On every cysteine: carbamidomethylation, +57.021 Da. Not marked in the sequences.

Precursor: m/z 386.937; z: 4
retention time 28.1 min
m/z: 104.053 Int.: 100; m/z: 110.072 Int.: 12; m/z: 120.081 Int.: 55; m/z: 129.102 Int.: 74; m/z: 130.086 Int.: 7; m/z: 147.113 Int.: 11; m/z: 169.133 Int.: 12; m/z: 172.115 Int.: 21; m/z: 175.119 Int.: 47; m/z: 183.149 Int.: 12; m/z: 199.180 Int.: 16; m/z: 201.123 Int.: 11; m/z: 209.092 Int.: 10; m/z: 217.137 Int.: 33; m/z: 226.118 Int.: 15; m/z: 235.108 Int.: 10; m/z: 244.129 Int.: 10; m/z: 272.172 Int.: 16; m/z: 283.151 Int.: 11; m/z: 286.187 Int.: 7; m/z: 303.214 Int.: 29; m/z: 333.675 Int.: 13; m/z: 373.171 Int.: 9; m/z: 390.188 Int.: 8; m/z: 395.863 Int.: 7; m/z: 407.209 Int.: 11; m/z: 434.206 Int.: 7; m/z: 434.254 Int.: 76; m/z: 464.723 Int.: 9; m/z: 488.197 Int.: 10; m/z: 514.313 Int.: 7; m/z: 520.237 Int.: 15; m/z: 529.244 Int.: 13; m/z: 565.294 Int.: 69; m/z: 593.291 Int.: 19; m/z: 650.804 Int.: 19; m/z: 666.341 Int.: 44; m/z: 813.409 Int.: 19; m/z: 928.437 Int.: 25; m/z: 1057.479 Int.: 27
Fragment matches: y1 +R (175.12); y2 +K (303.21); y3 +M (434.25); y4 +M (565.29); y4 2+ (283.15); y5 +T (666.34); y5 2+ (333.68); y6 +F (813.41); y6 2+ (407.21); y7 +D (928.44); y7 2+ (464.72); y8 +E (1057.48); y8 2+ (529.24); y9 2+ +K (593.29); y9 3+ (395.86); y10 2+ +D (650.80); y10 3+ (434.21); y2-NH3 (286.19); y8-H2O 2+ (520.24); a2 (217.14); int. DK (244.13); int. DKE (373.17); int. DKED (488.20); Imm-M (104.05); Imm-F (120.08)
Interpretation: MLDKEDFTMMKR
Chance of being right: 0.99
Mods: none; Theoretical neutral mass: 1543.7197 Da; Share of listed intensity explained: 74%; Taxon: Homo sapiens; Observed mass: 1543.719 Da

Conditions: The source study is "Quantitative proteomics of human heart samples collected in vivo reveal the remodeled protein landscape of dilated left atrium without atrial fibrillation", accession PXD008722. The sample originates from Homo sapiens. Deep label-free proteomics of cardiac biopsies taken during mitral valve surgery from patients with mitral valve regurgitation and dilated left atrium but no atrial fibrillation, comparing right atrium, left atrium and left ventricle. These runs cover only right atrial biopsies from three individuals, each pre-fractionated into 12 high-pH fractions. The protease used was trypsin. The peptide ions were fragmented by HCD; the mass spectrometer was Q Exactive.